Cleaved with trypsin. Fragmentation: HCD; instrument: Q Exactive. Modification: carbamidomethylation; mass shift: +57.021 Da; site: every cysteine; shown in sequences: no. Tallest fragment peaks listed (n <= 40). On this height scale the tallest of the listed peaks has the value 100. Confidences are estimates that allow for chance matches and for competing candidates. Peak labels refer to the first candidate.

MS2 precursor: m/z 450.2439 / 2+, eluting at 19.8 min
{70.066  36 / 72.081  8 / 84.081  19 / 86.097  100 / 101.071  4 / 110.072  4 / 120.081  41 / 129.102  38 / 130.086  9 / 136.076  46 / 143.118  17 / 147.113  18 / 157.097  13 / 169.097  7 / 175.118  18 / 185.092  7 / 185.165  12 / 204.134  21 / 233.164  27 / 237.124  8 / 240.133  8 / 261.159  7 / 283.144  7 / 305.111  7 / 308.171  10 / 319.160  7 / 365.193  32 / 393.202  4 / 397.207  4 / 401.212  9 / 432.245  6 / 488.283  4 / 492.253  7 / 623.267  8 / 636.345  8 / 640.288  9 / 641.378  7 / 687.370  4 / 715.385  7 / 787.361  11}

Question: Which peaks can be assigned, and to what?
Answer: 84.081: K-NH3 immonium, 86.097: L/I immonium, 101.071: Q immonium, 129.102: y1-H2O, 130.086: y1-NH3, 147.113: y1, 204.134: y2, 240.133: b2, 319.160: y3, 432.245: y4

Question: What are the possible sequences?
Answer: [Gln->pyro-Glu]-QKDIIDGK
Conf.: 99%

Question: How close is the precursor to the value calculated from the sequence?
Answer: Error in ppm: -3.1 (calculated m/z 450.2453).

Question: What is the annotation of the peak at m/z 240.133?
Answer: m/z 240.133 is b2: the first 2 residues (QK), charge 1+.

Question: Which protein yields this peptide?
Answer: Small ribosomal subunit protein uS13 (PSYICH_LOCUS554, A0A9P0CGF3), residues 87 to 94.